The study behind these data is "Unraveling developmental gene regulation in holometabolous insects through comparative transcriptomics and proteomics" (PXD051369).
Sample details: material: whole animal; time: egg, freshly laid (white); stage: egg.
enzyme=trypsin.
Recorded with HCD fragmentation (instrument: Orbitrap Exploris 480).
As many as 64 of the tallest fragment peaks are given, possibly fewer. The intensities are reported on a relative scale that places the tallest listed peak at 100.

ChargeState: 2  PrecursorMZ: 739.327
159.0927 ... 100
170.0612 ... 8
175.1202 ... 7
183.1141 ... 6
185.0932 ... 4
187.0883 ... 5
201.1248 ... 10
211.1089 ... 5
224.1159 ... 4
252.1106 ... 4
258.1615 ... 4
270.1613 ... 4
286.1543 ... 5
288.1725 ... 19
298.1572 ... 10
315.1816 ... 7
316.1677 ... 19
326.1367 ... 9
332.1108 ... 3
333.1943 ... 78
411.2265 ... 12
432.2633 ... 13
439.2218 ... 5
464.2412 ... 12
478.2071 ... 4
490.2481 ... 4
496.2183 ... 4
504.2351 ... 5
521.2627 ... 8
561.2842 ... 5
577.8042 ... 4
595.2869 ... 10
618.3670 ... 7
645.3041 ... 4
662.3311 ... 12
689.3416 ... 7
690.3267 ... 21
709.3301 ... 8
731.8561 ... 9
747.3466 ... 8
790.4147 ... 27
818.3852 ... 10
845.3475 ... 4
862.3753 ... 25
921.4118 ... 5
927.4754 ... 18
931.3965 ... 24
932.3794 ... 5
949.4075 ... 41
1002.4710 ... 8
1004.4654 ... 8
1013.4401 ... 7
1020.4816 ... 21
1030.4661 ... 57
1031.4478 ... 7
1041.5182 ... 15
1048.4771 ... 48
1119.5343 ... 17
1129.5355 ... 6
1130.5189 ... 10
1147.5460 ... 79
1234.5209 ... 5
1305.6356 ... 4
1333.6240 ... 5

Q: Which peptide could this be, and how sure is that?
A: AATDDWEQAWER, probability 0.99

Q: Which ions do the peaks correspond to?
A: 159.0927 (imm. W); 818.3852 (y6); 1004.4654 (y7); 689.3416 (y5); 175.1202 (y1); 1234.5209 (y9); 286.1543 (y2-H2O); 561.2842 (y4); 490.2481 (y3)